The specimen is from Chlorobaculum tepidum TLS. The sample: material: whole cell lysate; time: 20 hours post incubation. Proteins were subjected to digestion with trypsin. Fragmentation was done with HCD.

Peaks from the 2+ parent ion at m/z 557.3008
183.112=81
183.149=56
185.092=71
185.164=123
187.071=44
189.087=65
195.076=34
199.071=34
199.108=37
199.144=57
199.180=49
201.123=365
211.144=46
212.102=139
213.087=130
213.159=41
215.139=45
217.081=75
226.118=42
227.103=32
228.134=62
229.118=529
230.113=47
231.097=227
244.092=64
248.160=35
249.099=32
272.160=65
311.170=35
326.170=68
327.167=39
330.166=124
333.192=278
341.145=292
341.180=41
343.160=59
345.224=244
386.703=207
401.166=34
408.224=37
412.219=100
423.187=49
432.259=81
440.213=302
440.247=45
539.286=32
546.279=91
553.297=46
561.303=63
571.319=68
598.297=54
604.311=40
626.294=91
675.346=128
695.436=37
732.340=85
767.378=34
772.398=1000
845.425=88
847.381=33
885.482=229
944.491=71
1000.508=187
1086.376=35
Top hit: LDLPNEVWK
Est. probability: 99%
Molecular formula: C52H80N12O15; Share of listed intensity explained: 60%; Measured neutral mass: 1112.587 Da
Fragment matches:
183.112=81 none
183.149=56 int LP-CO
185.092=71 none
185.164=123 none
187.071=44 none
189.087=65 none
195.076=34 none
199.071=34 none
199.108=37 none
199.144=57 none
199.180=49 none
201.123=365 a2
211.144=46 int LP
212.102=139 int PN
213.087=130 none
213.159=41 none
215.139=45 none
217.081=75 none
226.118=42 none
227.103=32 none
228.134=62 none
229.118=529 b2
230.113=47 none
231.097=227 none
244.092=64 int NE
248.160=35 none
249.099=32 none
272.160=65 none
311.170=35 none
326.170=68 int DLP
327.167=39 none
330.166=124 none
333.192=278 y2
341.145=292 int PNE
341.180=41 none
343.160=59 int NEV
345.224=244 none
386.703=207 y6²⁺
401.166=34 none
408.224=37 none
412.219=100 none
423.187=49 none
432.259=81 y3
440.213=302 int DLPN
440.247=45 none
539.286=32 none
546.279=91 none
553.297=46 b5
561.303=63 y4
571.319=68 none
598.297=54 none
604.311=40 none
626.294=91 int PNEVW
675.346=128 y5
695.436=37 none
732.340=85 none
767.378=34 none
772.398=1000 y6
845.425=88 none
847.381=33 none
885.482=229 y7
944.491=71 none
1000.508=187 y8
1086.376=35 none